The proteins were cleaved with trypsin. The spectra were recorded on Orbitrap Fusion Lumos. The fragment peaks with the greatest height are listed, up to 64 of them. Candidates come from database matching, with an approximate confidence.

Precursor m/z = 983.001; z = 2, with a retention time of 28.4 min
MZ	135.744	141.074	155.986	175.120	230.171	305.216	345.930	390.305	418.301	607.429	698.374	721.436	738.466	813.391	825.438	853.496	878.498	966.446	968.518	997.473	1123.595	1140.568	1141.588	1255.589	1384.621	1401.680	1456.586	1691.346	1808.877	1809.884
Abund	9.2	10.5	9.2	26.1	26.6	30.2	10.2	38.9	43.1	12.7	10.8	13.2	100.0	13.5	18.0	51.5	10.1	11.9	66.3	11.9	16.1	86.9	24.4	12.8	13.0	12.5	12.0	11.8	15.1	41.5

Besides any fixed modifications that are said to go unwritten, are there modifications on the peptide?
Yes, the peptide bears a TMTpro tag on the N-terminus and a TMTpro tag on K10.

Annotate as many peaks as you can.
y3 at 738.466 | y7 at 1140.568 | y5 at 968.518 | y4 at 853.496 | b1 at 418.301 | a1 at 390.305 | intact tag at 305.216 | y1 at 175.120 | b4 at 825.438 | y3-17 at 721.436 | y9 at 1384.621 | y8 at 1255.589 | y2 at 607.429 | b6 at 997.473

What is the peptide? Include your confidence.
#1 [+304.2071]-IYEDGDDDMK[+304.2071]R, firm, 99%

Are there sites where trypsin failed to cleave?
The peptide has 1, after K10.

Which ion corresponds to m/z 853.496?
m/z 853.496, ion y4, the last 4 residues (DMKR), charge 1+.